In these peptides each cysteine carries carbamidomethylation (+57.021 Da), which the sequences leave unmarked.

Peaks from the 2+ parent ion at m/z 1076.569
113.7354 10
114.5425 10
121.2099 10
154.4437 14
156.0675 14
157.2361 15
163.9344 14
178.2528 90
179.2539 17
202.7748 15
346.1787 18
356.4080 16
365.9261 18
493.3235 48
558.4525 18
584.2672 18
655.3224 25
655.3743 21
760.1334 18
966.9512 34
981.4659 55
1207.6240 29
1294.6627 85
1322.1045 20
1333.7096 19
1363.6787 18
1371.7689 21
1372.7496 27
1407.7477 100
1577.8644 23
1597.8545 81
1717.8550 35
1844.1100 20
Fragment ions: 493.3235: y4, 981.4659: y8, 1207.6240: y10 +LL, 1294.6627: y11 +S, 1407.7477: y12 +I, 1577.8644: y14 +GI, 346.1787: b3 +MIT
Putative peptide: MITSAAGIISLLDEDEPQLK[Label:13C(6)15N(2)]
Assignment confidence: 0.90
Other candidates: none close
Intensity explained: 37%
Bond coverage: 7 of 19
From protein: 26S proteasome non-ATPase regulatory subunit 1 (PSMD1, Q99460)
Location: 1-20
Protein's organism: Homo sapiens
Observed mass: 2151.123 Da
Residues the ladder does not order: M1-T3, S4-A6, G7-I8, D13-E16, P17-K20

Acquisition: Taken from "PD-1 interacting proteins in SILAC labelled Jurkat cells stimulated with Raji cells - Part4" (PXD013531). The biological source of the sample is Homo sapiens. The sample: strain: Jurkat T cells with heavy-labelled Raji B cells; material: PD-1-OST affinity-purified complexes from cell lysate; extract: Strep-Tactin affinity purification. The digest was prepared with trypsin. Analysis was carried out on Orbitrap Fusion Lumos. Processing: isotope clusters collapsed and converted to charge 1; other peaks left as measured.